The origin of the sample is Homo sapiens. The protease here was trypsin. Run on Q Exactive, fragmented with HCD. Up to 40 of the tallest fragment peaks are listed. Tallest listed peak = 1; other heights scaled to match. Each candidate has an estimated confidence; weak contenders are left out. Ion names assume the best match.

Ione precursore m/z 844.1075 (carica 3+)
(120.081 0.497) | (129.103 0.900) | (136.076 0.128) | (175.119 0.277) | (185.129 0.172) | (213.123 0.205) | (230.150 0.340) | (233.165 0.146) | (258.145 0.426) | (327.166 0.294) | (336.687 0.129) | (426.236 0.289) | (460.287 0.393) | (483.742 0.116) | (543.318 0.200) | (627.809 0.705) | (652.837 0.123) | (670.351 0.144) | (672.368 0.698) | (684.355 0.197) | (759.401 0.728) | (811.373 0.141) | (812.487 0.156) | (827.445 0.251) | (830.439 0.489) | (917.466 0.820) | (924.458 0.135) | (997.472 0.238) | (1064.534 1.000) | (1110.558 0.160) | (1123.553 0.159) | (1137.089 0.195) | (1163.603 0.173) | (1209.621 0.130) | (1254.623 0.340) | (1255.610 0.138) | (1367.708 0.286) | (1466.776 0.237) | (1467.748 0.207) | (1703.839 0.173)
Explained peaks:
175.12 → y1
460.29 → y4
672.37 → y6
336.69 → y6(2+)
759.40 → y7
830.44 → y8
917.47 → y9
1064.53 → y10
1163.60 → y11
1703.84 → y16
1137.09 → y21(2+)
258.15 → b2
543.32 → b5
827.45 → b7
1254.62 → b11
627.81 → b11(2+)
1367.71 → b12
684.36 → b12(2+)
1466.78 → b13
327.17 → b3-H2O
426.24 → b4-H2O
129.10 → a1
230.15 → a2
120.08 → immonium F
Top candidate: [Carbamidomethyl]-VTSVVFHPSQDLVFSASPDATIR (45%)